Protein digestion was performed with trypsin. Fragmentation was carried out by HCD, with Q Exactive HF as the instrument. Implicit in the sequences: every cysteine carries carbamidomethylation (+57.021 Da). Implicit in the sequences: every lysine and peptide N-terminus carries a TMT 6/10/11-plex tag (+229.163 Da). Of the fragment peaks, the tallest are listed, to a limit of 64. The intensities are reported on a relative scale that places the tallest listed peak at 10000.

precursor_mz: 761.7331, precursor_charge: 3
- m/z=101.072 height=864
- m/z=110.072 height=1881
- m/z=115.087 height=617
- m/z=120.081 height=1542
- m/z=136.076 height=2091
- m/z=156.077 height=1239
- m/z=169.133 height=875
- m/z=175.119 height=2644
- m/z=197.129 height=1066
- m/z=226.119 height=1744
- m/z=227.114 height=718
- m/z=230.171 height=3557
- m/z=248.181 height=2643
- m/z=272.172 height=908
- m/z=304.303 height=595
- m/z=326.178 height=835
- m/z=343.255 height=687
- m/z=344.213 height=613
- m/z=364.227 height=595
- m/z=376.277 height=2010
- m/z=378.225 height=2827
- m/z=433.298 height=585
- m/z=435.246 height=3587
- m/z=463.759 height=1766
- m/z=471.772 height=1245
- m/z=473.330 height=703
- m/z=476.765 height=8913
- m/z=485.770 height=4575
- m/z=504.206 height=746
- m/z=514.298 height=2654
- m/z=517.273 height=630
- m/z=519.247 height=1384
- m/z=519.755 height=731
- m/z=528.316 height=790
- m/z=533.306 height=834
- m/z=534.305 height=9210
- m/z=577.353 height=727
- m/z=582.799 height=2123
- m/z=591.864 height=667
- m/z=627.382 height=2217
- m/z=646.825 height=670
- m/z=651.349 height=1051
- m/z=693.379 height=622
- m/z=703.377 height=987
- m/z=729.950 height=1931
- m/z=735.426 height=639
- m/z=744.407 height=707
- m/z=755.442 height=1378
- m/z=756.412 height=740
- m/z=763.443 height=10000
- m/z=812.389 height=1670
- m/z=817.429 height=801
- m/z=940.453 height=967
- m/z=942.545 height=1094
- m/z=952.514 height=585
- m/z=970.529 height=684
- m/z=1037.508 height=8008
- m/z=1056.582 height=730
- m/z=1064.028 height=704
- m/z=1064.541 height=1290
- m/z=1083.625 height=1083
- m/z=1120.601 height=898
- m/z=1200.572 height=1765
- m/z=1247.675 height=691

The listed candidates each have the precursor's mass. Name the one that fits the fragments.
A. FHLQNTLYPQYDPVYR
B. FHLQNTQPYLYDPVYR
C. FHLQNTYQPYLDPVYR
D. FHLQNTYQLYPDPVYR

It is A, FHLQNTLYPQYDPVYR. Matched b and y ions stand at 14 for A, 10 for B, 9 for C and 9 for D.

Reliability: near certain, 99%
Assignments:
175.119	y1
534.305	y4
812.389	y6
940.453	y7
1037.508	y8
1200.572	y9
514.298	b2
627.382	b3
755.442	b4
378.225	b4^2
435.246	b5^2
970.529	b6
485.770	b6^2
1083.625	b7
517.273	y4-NH3
952.514	b6-H2O
476.765	b6-H2O^2
533.306	b7-H2O^2
169.133	int(PV-CO)
197.129	int(PV)
226.119	int(PQ)
101.072	imm Q
110.072	imm H
120.081	imm F
136.076	imm Y
230.171	intact tag